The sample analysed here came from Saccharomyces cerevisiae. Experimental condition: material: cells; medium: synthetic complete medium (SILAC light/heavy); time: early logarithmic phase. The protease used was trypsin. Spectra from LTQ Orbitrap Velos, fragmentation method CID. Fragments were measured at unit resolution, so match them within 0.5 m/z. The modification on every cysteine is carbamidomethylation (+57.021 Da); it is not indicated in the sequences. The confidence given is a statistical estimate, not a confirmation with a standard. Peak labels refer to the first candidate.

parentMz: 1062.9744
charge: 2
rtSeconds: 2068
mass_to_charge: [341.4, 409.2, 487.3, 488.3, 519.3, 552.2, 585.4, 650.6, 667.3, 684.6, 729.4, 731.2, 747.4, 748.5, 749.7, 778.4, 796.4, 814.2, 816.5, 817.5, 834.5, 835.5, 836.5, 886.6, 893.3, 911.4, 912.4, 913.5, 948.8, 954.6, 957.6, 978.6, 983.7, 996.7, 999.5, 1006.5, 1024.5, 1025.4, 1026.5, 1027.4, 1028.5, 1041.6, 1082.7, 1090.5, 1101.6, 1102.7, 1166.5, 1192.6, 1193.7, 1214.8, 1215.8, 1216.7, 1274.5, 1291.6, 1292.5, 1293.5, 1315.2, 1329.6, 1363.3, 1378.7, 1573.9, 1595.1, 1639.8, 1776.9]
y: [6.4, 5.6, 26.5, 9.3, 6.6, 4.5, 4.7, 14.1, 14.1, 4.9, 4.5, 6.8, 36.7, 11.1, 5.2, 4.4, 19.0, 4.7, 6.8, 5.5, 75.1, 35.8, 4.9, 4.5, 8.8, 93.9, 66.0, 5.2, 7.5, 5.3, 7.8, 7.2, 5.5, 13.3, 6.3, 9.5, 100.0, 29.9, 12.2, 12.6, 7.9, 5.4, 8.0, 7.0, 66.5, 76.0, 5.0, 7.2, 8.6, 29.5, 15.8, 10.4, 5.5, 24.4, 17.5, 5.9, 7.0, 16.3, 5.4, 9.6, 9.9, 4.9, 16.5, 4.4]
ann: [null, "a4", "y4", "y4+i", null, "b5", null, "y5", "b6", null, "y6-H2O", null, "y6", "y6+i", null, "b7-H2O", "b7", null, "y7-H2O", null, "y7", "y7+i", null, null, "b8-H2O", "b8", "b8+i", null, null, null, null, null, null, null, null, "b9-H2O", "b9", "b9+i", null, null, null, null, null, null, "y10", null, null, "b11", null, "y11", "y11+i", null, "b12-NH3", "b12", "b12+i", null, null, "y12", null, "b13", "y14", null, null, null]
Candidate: [Gln->pyro-Glu]-QTHSDDEDLPAVSPYPNEK
Estimated confidence: very high
Close rivals: none
Formula: C91H133N23O36 | Intensity explained: 72% | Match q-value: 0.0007 | Species: Saccharomyces cerevisiae | Measured neutral mass: 2123.934 Da | Residues whose order the peaks leave open: Q1-D5, P10-A11, P16-K19